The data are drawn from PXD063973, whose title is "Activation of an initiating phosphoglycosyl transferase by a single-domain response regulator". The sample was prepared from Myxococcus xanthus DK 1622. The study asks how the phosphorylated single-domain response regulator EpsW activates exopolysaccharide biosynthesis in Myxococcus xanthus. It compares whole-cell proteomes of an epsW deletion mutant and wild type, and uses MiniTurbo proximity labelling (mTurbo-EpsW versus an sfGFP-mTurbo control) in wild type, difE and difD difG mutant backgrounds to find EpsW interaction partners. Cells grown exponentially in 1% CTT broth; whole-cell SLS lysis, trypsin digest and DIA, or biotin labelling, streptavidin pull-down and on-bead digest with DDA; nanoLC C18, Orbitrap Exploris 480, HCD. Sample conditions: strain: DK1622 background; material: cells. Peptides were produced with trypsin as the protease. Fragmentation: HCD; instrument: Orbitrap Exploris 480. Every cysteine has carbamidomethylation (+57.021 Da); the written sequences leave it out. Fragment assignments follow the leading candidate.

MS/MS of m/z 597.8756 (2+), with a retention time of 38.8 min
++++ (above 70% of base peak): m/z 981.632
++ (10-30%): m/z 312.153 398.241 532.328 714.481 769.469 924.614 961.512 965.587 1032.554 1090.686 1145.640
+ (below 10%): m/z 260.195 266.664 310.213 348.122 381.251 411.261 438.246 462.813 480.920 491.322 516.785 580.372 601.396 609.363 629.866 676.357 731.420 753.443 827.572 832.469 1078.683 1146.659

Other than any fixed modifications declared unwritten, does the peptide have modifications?
No, none.

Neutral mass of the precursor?
Neutral mass = 2 × (m/z − 1.00728) = 1193.737 Da.

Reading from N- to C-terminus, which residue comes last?
K (lysine).

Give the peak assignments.
981.632 -> y9 | 924.614 -> y8 | 714.481 -> y6 | 462.813 -> y8++ | 601.396 -> y5 | 827.572 -> y7 | 260.195 -> y2 | 381.251 -> GPLL internal | 491.322 -> y9++

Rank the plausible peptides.
NVGPLLVELLK
ID confidence: 99%

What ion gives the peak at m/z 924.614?
m/z 924.614, ion y8, the last 8 residues (PLLVELLK), charge 1+.